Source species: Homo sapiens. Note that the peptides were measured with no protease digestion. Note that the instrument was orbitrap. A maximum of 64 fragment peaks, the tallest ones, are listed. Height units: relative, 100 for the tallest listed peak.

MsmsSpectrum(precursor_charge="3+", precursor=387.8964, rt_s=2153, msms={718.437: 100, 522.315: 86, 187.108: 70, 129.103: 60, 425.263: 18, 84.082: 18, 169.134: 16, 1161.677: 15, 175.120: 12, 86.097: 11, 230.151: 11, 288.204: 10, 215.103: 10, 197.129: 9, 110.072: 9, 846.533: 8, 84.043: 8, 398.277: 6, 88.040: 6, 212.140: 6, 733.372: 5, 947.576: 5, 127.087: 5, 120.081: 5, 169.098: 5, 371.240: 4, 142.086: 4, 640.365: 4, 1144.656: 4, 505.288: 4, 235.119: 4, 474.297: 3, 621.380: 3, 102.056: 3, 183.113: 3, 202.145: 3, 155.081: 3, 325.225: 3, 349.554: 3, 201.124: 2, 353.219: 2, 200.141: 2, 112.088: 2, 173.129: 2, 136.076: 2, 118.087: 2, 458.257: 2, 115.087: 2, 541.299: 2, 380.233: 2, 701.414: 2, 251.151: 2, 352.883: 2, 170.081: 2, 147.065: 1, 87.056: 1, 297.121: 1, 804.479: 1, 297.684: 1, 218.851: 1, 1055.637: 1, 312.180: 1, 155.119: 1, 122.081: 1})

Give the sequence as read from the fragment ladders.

Precursor neutral mass is 1160.667 Da (m/z 387.8964, charge state 3+).

The y ladder begins at 19.018 (water plus a proton) and is read from the C-terminus:
y1 175.120: +156.102 = R
y2 288.204: +113.084 = L/I
y3 425.263: +137.059 = H
y4 522.315: +97.052 = P
y5 621.380: +99.065 = V
y6 718.437: +97.057 = P
y7 846.533: +128.096 = K
y8 947.576: +101.043 = T
Remaining mass between the last y ion and MH+: 214.10 = maybe D + V; order not shown

For the b series, read from the N-terminus and start from a proton (1.007):
b2 215.103: +214.096 = maybe D + V; order not shown
b 541.299: +326.196 = a gap that this step does not resolve
b 640.365: +99.066 = V

That gives (214.096 Da)TKPVPHLR; these steps do not settle the rest. Read L as L or I.

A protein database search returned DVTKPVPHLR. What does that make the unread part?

DV weighs 214.095, for the gap of 214.096.
The whole peptide comes to 1160.667 Da, against 1160.667 measured.

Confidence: 99%
Annotation:
- Imm-K-17, 84.08
- Imm-L/I, 86.10
- a1, 88.04
- Imm-H, 110.07
- Imm-R-17, 112.09
- int(PV-28), 169.13
- int(VT-28), 173.13
- y1, 175.12
- int(VT-18), 183.11
- a2, 187.11
- int(PV), 197.13
- int(VT), 201.12
- int(TK-18), 212.14
- b2, 215.10
- int(TK), 230.15
- int(PH), 235.12
- int(HL), 251.15
- y2, 288.20
- int(KPV), 325.23
- y9(3+), 349.55
- y3, 425.26
- y8(2+), 474.30
- y4-17, 505.29
- y4, 522.32
- b5, 541.30
- y5, 621.38
- b6, 640.37
- y6-17, 701.41
- y6, 718.44
- y7, 846.53
- y8, 947.58
- p, 1161.68